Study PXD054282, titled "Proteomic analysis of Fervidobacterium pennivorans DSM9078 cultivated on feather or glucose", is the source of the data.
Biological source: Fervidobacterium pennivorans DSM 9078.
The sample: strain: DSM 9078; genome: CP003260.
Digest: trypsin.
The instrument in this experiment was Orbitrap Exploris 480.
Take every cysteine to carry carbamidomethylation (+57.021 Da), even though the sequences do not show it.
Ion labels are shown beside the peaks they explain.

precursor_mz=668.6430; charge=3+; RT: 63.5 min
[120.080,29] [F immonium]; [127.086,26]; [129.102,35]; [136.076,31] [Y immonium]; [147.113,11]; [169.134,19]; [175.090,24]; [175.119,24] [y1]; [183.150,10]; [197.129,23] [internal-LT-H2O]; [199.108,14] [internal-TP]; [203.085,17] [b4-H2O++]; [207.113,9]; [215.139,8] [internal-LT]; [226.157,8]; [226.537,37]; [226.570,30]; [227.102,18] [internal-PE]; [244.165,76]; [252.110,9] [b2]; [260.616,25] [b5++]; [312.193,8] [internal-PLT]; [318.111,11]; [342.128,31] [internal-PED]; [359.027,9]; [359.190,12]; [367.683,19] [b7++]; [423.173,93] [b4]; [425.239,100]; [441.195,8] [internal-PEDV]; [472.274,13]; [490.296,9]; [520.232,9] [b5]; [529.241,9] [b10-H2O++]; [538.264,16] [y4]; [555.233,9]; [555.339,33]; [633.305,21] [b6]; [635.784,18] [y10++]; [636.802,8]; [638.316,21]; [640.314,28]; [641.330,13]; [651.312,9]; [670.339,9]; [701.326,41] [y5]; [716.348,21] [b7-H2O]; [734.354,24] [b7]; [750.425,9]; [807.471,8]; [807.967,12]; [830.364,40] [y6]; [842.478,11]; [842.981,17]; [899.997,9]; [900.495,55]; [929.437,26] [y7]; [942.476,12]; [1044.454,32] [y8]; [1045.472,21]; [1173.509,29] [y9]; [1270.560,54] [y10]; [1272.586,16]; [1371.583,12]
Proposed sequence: HNGNPLTPEDVEYSFER, probability 99%
Elemental formula: C87H126N24O31
Explained intensity: 48%
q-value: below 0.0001
Protein: ABC-type dipeptide transport system, periplasmic component (Ferpe_0761, H9UBI5)
Residues: 102-118
Precursor neutral mass: 2002.907 Da